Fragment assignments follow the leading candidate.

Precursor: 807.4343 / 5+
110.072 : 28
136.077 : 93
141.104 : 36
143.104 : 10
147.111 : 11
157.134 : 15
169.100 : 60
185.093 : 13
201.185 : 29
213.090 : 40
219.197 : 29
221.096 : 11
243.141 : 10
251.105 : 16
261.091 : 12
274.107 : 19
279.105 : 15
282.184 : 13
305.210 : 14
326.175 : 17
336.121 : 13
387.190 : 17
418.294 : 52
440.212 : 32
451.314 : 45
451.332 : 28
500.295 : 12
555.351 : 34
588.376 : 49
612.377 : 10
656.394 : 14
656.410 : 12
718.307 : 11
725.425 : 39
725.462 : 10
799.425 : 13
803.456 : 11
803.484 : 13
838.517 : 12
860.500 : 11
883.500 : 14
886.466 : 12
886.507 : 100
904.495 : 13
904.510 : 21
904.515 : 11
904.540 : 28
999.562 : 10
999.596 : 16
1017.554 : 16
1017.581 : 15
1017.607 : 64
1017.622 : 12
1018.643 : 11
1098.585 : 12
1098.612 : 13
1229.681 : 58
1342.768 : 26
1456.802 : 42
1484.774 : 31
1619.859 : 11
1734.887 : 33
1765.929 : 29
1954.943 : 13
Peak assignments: 886.507 = b(5)-H2O, 136.077 = imm(Y), 1017.607 = b(6), 1229.681 = b(8), 418.294 = b(1), 588.376 = y(2), 451.314 = y(1), 1456.802 = b(10), 725.425 = y(3), 555.351 = b(2), 1734.887 = b(12), 440.212 = internal-PDLN, 1484.774 = y(10), 1765.929 = y(13), 110.072 = imm(H), 1342.768 = b(9), 999.596 = b(6)-H2O, 305.210 = cleaved tag, 883.500 = y(13) 2+, 1954.943 = b(14), 803.484 = b(4), 1098.612 = y(6), 799.425 = y(11) 2+, 500.295 = b(6)-H2O 2+, 261.091 = internal-ME, 838.517 = y(4), 656.410 = b(3), 1619.859 = b(11), 904.515 = b(5)
Peptide candidates: {"[iTRAQ8plex]-LHTFTLPDLNYDYGALEPAISGEIMEIHHK[iTRAQ8plex]": "99%"}
Chemical formula: C170[13C]14H282N44[15N]2O53S; Calculated mass: 4032.0916 Da; Bond coverage: 20 of 29; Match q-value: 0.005; Observed mass: 4032.135 Da; Order not shown by the fragments: P7-D8, Y13-G14, A15-E17, P18-A19, S21-I24, M25-E26

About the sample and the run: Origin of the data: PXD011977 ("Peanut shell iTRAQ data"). Taxonomy: Arachis hypogaea. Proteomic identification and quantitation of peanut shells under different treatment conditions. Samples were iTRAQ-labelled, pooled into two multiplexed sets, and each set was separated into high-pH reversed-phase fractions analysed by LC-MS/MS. enzyme=trypsin. Tandem mass spectra were obtained on TripleTOF 5600.